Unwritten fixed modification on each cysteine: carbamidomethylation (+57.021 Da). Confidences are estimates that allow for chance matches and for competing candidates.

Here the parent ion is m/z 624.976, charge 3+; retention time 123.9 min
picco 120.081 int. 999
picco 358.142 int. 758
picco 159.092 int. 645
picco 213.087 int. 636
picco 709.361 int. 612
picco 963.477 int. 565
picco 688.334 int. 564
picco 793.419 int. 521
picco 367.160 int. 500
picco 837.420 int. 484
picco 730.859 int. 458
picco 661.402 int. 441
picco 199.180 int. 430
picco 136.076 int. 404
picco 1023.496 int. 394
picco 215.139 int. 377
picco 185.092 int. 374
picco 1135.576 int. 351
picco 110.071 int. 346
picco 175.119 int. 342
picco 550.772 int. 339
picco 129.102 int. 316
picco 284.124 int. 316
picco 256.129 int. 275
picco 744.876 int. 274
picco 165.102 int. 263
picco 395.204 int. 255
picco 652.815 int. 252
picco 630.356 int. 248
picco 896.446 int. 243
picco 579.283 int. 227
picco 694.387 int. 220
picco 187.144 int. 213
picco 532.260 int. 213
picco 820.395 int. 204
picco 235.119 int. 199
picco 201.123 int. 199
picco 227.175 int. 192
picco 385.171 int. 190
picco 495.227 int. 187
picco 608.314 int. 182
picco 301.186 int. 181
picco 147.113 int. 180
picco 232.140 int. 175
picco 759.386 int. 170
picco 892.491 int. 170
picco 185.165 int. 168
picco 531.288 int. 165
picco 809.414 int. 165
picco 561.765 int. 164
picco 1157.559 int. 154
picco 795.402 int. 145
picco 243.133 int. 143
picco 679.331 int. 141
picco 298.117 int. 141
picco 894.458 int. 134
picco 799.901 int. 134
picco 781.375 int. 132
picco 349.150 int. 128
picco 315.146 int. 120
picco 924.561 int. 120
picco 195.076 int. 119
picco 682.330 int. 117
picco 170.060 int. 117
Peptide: (+26)-EGATIAFGHGFNIHYGR (90%)
Calculated mass: 1871.9067 Da
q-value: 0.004
Neutral mass: 1871.906 Da
Peak assignments:
175.119 y1
232.140 y2
395.204 y3
532.260 y4
759.386 y6
963.477 y8
550.772 y9 2+
1157.559 y10
579.283 y10 2+
652.815 y11 2+
688.334 y12 2+
744.876 y13 2+
795.402 y14 2+
213.087 b2
284.124 b3
385.171 b4
195.076 b2-H2O
367.160 b4-H2O
730.859 b14-H2O 2+
185.092 a2
256.129 a3
187.144 internal TI-CO
215.139 internal TI
110.071 H immonium
120.081 F immonium
136.076 Y immonium

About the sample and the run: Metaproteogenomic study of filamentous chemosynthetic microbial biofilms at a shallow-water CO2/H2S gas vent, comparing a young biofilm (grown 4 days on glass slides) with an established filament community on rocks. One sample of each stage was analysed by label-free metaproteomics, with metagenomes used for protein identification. Sample details: organism: microbial mat metagenome (Epsilon- and Gammaproteobacteria); material: filamentous microbial biofilm; setting: shallow-water marine gas vent, about 3 m depth; extract: total protein, Laemmli buffer and urea, in-gel trypsin digest; method: label-free nanoLC-MS/MS, C18, Q Exactive HF, data-dependent acquisition. Digestion protease: trypsin.